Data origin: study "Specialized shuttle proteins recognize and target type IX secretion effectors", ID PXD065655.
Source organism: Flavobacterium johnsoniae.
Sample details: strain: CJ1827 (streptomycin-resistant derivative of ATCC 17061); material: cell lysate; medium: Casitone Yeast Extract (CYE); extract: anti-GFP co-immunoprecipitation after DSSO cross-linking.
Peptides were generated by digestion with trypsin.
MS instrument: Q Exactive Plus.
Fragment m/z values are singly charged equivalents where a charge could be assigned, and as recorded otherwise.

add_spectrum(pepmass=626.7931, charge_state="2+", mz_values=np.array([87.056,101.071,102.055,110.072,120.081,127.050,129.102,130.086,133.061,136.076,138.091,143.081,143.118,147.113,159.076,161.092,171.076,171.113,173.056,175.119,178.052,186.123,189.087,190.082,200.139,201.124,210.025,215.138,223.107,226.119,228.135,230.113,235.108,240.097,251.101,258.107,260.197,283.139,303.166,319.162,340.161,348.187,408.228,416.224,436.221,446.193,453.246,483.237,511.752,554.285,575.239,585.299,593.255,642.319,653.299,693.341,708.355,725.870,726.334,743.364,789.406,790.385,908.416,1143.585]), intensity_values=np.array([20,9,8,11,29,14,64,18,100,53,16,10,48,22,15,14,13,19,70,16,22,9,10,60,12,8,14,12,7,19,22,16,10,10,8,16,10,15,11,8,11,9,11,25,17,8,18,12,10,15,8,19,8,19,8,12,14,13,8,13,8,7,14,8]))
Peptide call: TSSYATGPANLGN
Match probability: 99%
Modified residues: none
Monoisotopic mass: 1251.5731 Da
Precursor error: -1.2 ppm
Matched intensity: 44%
Bond coverage: 7 of 12
Observed mass: 1251.572 Da
Termini: one end was not made by the enzyme
Order taken from the database: T1-S2, S3-A5, P8-N10
Assigned peaks:
y1+ 133.061
y2-NH3+ 173.056
y2+ 190.082
immonium Y 136.076
immonium N 87.056
int. GPA 226.119
y6+ 585.299
y7+ 642.319
int. PANLG 453.246
b3-H2O+ 258.107
int. ATG 230.113
int. PAN 283.139
a2+ 161.092
b2-H2O+ 171.076
y8+ 743.364
int. GPAN 340.161
y3+ 303.166
b2+ 189.087
b6-H2O+ 593.255